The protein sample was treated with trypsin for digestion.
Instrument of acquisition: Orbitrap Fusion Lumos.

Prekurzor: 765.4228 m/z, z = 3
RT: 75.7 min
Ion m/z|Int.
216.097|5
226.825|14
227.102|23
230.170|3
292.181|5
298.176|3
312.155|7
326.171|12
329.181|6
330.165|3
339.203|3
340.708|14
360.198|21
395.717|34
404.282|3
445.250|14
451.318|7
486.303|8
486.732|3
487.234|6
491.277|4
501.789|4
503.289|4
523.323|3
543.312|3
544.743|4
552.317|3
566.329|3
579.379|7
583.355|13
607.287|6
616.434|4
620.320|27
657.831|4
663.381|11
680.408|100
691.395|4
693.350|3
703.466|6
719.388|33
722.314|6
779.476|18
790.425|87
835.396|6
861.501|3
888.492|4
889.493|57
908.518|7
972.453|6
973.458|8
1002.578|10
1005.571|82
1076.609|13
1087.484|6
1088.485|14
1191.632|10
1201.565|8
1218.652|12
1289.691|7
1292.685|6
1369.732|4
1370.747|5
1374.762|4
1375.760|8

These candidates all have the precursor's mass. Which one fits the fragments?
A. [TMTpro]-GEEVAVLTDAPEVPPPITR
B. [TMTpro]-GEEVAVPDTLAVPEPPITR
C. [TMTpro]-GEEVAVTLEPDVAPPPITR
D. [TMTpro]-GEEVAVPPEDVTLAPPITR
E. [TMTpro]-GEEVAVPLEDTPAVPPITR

A
The b and y ion matches total 20 for A, 9 for B, 11 for C, 8 for D and 8 for E.

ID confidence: firm
Peak assignments:
m/z 486.303: y4
m/z 583.355: y5
m/z 292.181: y5++
m/z 680.408: y6
m/z 340.708: y6++
m/z 779.476: y7
m/z 908.518: y8
m/z 1005.571: y9
m/z 503.289: y9++
m/z 1076.609: y10
m/z 1191.632: y11
m/z 1292.685: y12
m/z 491.277: b2
m/z 620.320: b3
m/z 719.388: b4
m/z 790.425: b5
m/z 889.493: b6
m/z 1002.578: b7
m/z 1218.652: b9
m/z 1289.691: b10
m/z 566.329: y5-NH3
m/z 663.381: y6-NH3
m/z 691.395: a4
m/z 861.501: a6
m/z 227.102: int PE
m/z 312.155: int LTD-H2O
m/z 326.171: int PEV
m/z 330.165: int LTD